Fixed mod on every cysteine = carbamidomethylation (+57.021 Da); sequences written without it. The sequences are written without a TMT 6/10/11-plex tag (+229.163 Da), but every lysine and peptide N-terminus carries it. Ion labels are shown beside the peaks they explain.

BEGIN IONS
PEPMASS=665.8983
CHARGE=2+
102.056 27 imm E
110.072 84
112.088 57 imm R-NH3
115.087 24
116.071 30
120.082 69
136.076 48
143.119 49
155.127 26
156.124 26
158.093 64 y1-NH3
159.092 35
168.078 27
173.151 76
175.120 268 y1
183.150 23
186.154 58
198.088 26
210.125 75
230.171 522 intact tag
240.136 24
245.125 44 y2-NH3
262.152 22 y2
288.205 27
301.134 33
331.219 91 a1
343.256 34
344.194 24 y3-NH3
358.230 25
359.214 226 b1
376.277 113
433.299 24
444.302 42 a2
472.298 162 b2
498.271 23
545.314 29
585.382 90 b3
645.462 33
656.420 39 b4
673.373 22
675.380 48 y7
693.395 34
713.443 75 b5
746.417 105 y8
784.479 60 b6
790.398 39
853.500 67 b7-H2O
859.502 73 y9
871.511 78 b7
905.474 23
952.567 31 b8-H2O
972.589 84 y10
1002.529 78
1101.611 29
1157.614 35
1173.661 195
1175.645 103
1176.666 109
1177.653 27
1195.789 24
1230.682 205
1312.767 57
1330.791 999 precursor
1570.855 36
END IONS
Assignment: ELIAGASVVSR, probability 0.99
Monoisotopic mass: 1329.7819 Da | Mass error: +0.1 ppm | Intensity explained: 62% | Cleavages seen: 9 of 10 | Residues the ladder does not order: none

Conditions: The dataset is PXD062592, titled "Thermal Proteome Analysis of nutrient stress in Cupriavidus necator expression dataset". The biological material was derived from Cupriavidus necator H16. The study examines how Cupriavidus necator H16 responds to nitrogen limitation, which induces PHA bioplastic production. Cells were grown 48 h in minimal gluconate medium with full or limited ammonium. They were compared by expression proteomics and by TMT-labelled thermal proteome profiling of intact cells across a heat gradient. Sample details: strain: H16; material: cells. Digested with trypsin. Spectra were acquired on Q Exactive. The peak lists were processed by MaxQuant, which moves fragments of known charge to their 1+ m/z.